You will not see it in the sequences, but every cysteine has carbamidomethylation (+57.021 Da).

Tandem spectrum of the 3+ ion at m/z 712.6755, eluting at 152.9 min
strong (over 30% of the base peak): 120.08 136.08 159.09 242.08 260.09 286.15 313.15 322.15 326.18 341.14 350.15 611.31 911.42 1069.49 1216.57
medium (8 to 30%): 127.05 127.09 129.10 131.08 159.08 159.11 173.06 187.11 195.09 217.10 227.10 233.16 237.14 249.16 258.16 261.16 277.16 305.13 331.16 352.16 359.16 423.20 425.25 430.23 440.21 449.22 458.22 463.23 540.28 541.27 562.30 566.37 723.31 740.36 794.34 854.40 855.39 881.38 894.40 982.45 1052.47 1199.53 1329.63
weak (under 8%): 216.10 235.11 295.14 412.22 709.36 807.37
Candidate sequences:
1) GDSVVWYLFSAGNEADVHGI: very high, 99%
Formula: C97H138N24O31
Monoisotopic mass: 2134.9960 Da
Precursor error: +4.1 ppm
Explained intensity: 86%
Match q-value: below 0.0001
Organism: Homo sapiens
Stretches of unproven order: G1-D2, W6-Y7, H18-I20
Assigned peaks: 326.18 [y3 +HGI]; 425.25 [y4 +V]; 540.28 [y5 +D]; 611.31 [y6 +A]; 740.36 [y7 +E]; 854.40 [y8 +N]; 911.42 [y9 +G]; 982.45 [y10 +A]; 1069.49 [y11 +S]; 1216.57 [y12 +F]; 1329.63 [y13 +L]; 173.06 [b2 +GD]; 260.09 [b3 +S]; 359.16 [b4 +V]; 458.22 [b5 +V]; 807.37 [b7 +WY]; 894.40 [y9-NH3]; 1052.47 [y11-NH3]; 1199.53 [y12-NH3]; 242.08 [b3-H2O]; 341.14 [b4-H2O]; 440.21 [b5-H2O]; 331.16 [a4]; 430.23 [a5]; 131.08 [internal-SA-CO]; 159.08 [internal-SA]; 159.11 [internal-SV-CO]; 187.11 [internal-SV]; 195.09 [internal-HG]; 216.10 [internal-SAG]; 217.10 [internal-FS-H2O]; 233.16 [internal-LF-CO]; 235.11 [internal-FS]; 237.14 [internal-VH]; 249.16 [internal-YL-CO]; 258.16 [internal-VW-CO]; 261.16 [internal-LF]; 277.16 [internal-YL]; 286.15 [internal-VW]; 322.15 [internal-WY-CO]; 350.15 [internal-WY]; 352.16 [internal-DVH]; 423.20 [internal-ADVH]; 449.22 [internal-VWY]; 463.23 [internal-WYL]; 562.30 [internal-VWYL]; 120.08 [imm. F]; 136.08 [imm. Y]; 159.09 [imm. W]

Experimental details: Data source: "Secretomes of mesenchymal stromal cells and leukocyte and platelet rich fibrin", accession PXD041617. The sample was prepared from Homo sapiens. Recorded for this sample: material: L-PRF conditioned medium; extract: conditioned medium, 3 kDa ultrafiltration. The protease used was trypsin. Acquisition: HCD on LTQ Orbitrap Elite.